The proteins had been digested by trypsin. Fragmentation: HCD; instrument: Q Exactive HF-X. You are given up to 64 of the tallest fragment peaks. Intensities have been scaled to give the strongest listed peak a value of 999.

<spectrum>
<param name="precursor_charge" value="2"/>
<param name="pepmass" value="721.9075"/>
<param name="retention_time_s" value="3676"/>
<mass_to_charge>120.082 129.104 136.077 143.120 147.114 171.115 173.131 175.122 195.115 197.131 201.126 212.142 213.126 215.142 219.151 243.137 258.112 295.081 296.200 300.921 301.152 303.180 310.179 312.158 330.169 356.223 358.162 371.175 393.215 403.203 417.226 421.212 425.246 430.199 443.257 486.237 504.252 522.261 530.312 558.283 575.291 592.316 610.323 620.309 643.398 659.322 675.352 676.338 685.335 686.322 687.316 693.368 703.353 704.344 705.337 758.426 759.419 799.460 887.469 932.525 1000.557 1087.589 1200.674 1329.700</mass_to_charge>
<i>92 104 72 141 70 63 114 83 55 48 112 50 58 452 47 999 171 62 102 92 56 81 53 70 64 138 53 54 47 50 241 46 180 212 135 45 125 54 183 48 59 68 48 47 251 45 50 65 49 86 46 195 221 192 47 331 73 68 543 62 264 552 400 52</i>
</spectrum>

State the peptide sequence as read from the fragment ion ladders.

The precursor, m/z 721.9075 with charge state 2+, has neutral mass 1441.800 Da.

y ions read from the C-terminal end; the starting point is water plus a proton (19.018):
y1 175.122: +156.104 = R
y2 303.180: +128.058 = Q
y3 417.226: +114.046 = N
y4 530.312: +113.086 = L/I
y5 643.398: +113.086 = L/I
y6 758.426: +115.028 = D
y7 887.469: +129.043 = E
y8 1000.557: +113.088 = L/I
y9 1087.589: +87.032 = S
y10 1200.674: +113.085 = L/I
What is left from the last y ion to MH+: 242.13 = a gap that may be E + L/I, or K + N (this step gives no order)

For the b series, read from the N-terminus and start from a proton (1.007):
b2 243.137: +242.130 = a gap that may be E + L/I, or K + N (this step gives no order)
b3 356.223: +113.086 = L/I
b4 443.257: +87.034 = S

What the steps support is [242.130 Da]LSLEDLLNQR; they leave the rest open. Leu and Ile weigh the same, so both are written L.

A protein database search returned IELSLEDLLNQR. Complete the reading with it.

242.130 = IE (calculated 242.127)
Its calculated mass is 1441.778 Da, and the precursor gives 1441.800.

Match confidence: confident, 99%
Interpreted peaks: 175.122 is y1, 303.180 is y2, 417.226 is y3, 530.312 is y4, 643.398 is y5, 758.426 is y6, 887.469 is y7, 1000.557 is y8, 1087.589 is y9, 1200.674 is y10, 243.137 is b2, 356.223 is b3, 443.257 is b4, 425.246 is b4-18, 215.142 is a2, 173.131 is int. LS-28, 201.126 is int. LS, 312.158 is int. ELS-18, 330.169 is int. ELS